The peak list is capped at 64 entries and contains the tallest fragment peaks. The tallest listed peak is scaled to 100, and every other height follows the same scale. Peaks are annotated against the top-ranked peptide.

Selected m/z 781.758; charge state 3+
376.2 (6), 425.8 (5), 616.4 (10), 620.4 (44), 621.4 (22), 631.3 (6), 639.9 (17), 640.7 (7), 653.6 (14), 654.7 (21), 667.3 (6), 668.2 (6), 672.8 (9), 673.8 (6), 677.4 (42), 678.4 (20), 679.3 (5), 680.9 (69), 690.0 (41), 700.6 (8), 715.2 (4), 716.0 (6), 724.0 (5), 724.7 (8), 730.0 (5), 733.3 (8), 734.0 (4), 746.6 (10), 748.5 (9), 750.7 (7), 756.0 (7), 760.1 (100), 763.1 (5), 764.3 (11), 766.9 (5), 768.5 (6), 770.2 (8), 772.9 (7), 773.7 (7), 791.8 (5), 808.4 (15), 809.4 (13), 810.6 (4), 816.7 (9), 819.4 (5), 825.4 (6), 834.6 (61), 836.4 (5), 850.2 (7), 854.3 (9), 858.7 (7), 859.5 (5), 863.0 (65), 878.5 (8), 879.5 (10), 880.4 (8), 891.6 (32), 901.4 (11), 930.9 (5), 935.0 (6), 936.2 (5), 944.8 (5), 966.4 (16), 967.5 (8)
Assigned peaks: nothing assigned
Possible peptides: not identified
Neutral mass: 2342.252 Da

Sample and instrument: The sample is from Saccharomyces cerevisiae. Yeast proteome changes during the heat shock response were quantified with TMT 2-plex labelling to assess the precision of peptide-level quantitation using multinotch MS3. Each labelled mix combines two conditions, was fractionated by basic-pH reversed-phase chromatography, and was analysed as a series of fractions; three such experiments were run. Recorded for this sample: run type: fraction series; method: TMT 2-plex, multinotch SPS-MS3, Orbitrap Fusion; fraction: super-fraction 5. MS2 resolution: low (0.5 m/z tolerance).